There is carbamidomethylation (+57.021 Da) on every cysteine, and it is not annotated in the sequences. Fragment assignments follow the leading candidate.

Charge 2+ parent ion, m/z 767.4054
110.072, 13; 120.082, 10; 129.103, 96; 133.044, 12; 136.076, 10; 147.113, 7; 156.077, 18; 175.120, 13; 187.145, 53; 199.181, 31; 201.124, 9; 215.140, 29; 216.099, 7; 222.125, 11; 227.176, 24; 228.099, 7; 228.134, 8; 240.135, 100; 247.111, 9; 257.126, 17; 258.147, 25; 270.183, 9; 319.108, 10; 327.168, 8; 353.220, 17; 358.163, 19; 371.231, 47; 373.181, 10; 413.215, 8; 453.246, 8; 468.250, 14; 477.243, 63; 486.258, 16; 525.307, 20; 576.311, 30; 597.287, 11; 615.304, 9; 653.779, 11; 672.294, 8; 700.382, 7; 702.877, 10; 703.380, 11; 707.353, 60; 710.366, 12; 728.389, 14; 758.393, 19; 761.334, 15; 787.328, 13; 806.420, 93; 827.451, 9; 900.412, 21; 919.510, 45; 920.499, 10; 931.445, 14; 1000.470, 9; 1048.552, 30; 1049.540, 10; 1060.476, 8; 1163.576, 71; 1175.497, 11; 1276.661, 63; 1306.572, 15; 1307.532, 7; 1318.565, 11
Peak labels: b2-H2O at 240.135, y8 at 806.420, y11 at 1163.576, y5 at 477.243, y12 at 1276.661, y7 at 707.353, b3 at 371.231, y9 at 919.510, y10 at 1048.552, y6 at 576.311, b2 at 258.147, internal IDE at 358.163, precursor-H2O++ at 758.393, b3-H2O at 353.220, b4 at 486.258, b4-H2O at 468.250, b6 at 728.389, y1 at 175.120, b6-H2O at 710.366, y13++ 13C at 703.380, b5-H2O at 597.287, y13++ at 702.877, b5 at 615.304, b7 at 827.451
Interpretation: EKIDEIVMVGGSTR
ID confidence: firm, 99%
Competing matches: none
Taxon: Nematostella vectensis
Neutral mass: 1532.796 Da
Residues the ladder does not order: G10-T13

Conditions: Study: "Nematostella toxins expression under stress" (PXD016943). Derived from Nematostella vectensis. Sample details: material: whole polyps (3 females pooled); strain: North Carolina population; treatment: control (20 °C, normal conditions). Proteins were cut into peptides with trypsin. The instrument in this experiment was Q Exactive; ions were fragmented by HCD.